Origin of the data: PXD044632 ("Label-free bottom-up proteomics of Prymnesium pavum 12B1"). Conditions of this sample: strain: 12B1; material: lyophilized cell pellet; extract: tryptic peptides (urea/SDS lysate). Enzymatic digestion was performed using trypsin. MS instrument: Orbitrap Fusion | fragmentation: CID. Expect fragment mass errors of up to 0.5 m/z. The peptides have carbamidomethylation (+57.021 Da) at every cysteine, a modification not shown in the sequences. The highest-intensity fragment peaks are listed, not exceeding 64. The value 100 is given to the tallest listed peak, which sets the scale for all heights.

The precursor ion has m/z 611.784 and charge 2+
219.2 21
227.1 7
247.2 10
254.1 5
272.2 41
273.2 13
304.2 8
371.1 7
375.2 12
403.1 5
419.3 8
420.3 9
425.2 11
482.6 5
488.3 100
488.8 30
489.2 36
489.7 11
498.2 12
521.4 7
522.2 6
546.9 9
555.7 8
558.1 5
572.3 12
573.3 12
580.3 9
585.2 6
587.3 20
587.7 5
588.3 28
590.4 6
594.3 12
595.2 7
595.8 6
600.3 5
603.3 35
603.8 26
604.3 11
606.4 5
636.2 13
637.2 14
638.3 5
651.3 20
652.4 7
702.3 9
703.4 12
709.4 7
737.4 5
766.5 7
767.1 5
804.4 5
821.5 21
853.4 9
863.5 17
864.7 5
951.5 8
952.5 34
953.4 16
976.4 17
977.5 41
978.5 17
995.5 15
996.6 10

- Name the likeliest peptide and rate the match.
  FVNCDPAFPR
Confidence: confident
Next best: none

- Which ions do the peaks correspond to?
  272.2 is y2; 419.3 is y3; 587.3 is y5; 702.3 is y6; 976.4 is y8; 488.8 is y8(2+); 247.2 is b2; 521.4 is b4; 636.2 is b5; 804.4 is b7; 951.5 is b8; 254.1 is y2-18; 219.2 is a2

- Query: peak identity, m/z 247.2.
  For m/z 247.2, the assignment is b2: the first 2 residues (FV), charge 1+.

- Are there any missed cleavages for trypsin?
  Count: 0.